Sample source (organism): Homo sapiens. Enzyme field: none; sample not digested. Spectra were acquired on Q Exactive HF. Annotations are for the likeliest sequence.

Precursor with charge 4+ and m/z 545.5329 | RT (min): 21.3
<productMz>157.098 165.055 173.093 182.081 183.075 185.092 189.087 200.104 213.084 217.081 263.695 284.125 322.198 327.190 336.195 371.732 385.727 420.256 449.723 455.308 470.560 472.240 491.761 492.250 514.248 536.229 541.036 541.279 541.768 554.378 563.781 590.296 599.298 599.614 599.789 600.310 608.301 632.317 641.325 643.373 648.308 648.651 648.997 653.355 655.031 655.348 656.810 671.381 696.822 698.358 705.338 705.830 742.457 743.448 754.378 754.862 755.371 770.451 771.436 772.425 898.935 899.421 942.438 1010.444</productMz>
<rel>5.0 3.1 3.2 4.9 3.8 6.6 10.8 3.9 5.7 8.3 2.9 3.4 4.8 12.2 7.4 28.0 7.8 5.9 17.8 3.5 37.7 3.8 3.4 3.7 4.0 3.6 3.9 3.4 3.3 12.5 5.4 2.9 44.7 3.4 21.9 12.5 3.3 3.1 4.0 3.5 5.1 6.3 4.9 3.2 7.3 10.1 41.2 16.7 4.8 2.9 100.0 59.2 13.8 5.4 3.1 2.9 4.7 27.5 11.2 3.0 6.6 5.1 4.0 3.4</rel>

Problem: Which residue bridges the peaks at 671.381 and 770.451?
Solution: Peak-to-peak difference 99.070; matches valine (V), residue mass 99.068.

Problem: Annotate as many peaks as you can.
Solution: y12 2+ (705.338); y10 2+ (599.298); y11 2+ (656.810); y12 3+ (470.560); b7 (770.451); y7 2+ (449.723); b6 (671.381); a7 (742.457); b6-H2O 2+ (327.190); a2 (189.087); b2 (217.081); b7 2+ (385.727); b6 2+ (336.195); y9 2+ (563.781); y11-NH3 2+ (648.308); y12-NH3 2+ (696.822); y8 2+ (514.248); parent-H2O 4+ (541.036); y4 (492.250); int(VRKA) (455.308); b9 2+ (491.761); y8-NH3 (1010.444); parent-NH3 4+ (541.279); int(PDA) (284.125); y10-H2O 2+ (590.296); y13 2+ (754.862)

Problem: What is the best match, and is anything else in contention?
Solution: SEVRKAVPDAVESRYSRTE
P(correct): 99%
Other candidates: none found

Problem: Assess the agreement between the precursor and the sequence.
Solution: Error in ppm: -0.2 (calculated m/z 545.5330).

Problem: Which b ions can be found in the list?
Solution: b2, b6, b7 and b9.

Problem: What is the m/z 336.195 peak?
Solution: m/z 336.195 is labelled b6 2+, which refers to the first 6 residues (SEVRKA), charge 2+.